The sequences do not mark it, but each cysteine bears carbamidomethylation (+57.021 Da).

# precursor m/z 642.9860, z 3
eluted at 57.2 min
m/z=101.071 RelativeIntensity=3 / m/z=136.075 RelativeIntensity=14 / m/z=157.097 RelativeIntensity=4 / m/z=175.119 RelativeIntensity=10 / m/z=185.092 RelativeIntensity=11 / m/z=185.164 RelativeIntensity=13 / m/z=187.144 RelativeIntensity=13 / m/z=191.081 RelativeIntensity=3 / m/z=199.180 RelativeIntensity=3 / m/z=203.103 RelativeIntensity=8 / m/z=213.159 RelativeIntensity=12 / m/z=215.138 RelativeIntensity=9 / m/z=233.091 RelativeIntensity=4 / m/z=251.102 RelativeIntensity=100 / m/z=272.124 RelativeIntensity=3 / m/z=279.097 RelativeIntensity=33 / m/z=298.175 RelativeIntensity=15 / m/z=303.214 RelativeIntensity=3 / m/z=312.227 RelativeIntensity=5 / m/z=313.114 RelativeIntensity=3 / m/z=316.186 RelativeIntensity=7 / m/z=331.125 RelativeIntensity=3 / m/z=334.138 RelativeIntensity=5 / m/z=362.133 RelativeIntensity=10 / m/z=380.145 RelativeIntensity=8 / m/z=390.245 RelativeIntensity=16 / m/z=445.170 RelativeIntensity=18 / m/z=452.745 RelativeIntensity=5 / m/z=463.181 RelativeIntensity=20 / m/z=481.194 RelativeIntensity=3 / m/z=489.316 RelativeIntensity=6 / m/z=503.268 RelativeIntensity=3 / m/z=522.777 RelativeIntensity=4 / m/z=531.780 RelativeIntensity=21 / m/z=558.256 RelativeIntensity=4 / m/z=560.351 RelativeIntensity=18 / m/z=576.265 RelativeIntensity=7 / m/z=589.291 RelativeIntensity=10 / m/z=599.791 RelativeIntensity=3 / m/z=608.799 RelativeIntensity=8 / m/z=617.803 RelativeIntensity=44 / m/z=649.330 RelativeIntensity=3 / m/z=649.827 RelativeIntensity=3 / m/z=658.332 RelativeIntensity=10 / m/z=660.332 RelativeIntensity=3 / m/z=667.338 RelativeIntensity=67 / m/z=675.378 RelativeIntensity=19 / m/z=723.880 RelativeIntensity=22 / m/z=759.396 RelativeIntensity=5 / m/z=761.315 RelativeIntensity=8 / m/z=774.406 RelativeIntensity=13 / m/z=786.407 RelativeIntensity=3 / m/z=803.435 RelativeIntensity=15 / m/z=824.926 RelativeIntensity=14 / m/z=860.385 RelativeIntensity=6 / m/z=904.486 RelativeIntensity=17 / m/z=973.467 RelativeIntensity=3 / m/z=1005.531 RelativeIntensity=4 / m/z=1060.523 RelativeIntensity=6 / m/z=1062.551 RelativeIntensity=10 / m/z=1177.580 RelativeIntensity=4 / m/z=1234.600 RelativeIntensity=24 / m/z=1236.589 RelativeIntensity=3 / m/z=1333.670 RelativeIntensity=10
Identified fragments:
y_1: 175.12
y_2: 303.21
y_3: 390.25
y_4: 489.32
y_5: 560.35
y_6: 675.38
y_7: 803.44
y_8: 904.49
y_8++: 452.75
y_9: 1005.53
y_9++: 503.27
y_10: 1062.55
y_10++: 531.78
y_11: 1177.58
y_11++: 589.29
y_12: 1234.60
y_12++: 617.80
y_13: 1333.67
y_13++: 667.34
y_14++: 723.88
y_15++: 774.41
y_16++: 824.93
b_2: 279.10
b_3: 380.15
b_4: 481.19
y_7-NH3: 786.41
y_10-H2O++: 522.78
y_12-H2O++: 608.80
y_13-H2O++: 658.33
b_3-H2O: 362.13
b_4-H2O: 463.18
b_5-H2O: 576.27
a_2: 251.10
int(VG): 157.10
int(TT-H2O): 185.09
int(IV-CO): 185.16
int(TI-CO): 187.14
int(TT): 203.10
int(IV): 213.16
int(TI): 215.14
int(VGD): 272.12
int(TTI-H2O): 298.18
int(TTI): 316.19
int(GDGT): 331.13
immonium Q: 101.07
immonium Y: 136.08
ID: DYTTIVGDGTTQDAVSKR, probability 99%
Chemical formula: C80H131N23O32
Error: +1.6 ppm
Backbone bonds with an ion: 16 of 17
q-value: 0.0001
Order taken from the database: D1-Y2

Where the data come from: Source organism: Marchantia polymorpha. Sample details: run type: fraction series; material: thallus with rhizoids; pooled conditions: Tak-1, Tak-2, Mpfer-1, Mpmri-1; extract: strong cation exchange fractionation; fraction: SCX fraction 5. The digestion used trypsin. For these measurements the instrument was Q Exactive Plus and fragmentation was done by HCD.